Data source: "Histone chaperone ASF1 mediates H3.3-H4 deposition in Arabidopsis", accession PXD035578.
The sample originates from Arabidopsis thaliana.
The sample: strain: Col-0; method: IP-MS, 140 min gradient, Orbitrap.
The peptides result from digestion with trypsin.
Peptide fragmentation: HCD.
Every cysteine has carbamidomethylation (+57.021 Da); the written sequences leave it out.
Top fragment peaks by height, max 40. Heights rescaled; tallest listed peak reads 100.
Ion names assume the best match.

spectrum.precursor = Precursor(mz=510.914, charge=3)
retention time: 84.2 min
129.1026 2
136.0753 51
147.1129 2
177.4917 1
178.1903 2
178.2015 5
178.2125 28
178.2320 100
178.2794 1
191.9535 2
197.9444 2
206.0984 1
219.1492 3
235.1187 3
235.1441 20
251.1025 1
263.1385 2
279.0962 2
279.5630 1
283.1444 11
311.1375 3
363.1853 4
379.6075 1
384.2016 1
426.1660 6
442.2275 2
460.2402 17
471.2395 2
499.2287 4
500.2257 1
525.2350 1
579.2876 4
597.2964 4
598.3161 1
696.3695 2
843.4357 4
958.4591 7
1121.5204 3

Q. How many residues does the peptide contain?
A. Residue count: 12.

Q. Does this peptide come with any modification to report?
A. No, there is none to report.

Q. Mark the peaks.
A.
147.1129,y1 +K
363.1853,y3 +SE
460.2402,y4 +P
597.2964,y5 +H
696.3695,y6 +V
843.4357,y7 +F
958.4591,y8 +D
1121.5204,y9 +Y
263.1385,b2 +YV
129.1026,y1-H2O
442.2275,y4-H2O
579.2876,y5-H2O
235.1441,a2
384.2016,internal-FVH
426.1660,internal-FYD
499.2287,internal-DFVH
525.2350,internal-VFYD
136.0753,immonium Y

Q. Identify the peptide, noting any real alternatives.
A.
* YVFYDFVHPSEK - 0.99

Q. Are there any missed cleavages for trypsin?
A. The peptide contains none.

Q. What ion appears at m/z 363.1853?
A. At m/z 363.1853 the ion is y3, which denotes the last 3 residues (SEK), charge 1+.

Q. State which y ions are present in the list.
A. y1, y3, y4, y5, y6, y7, y8 and y9.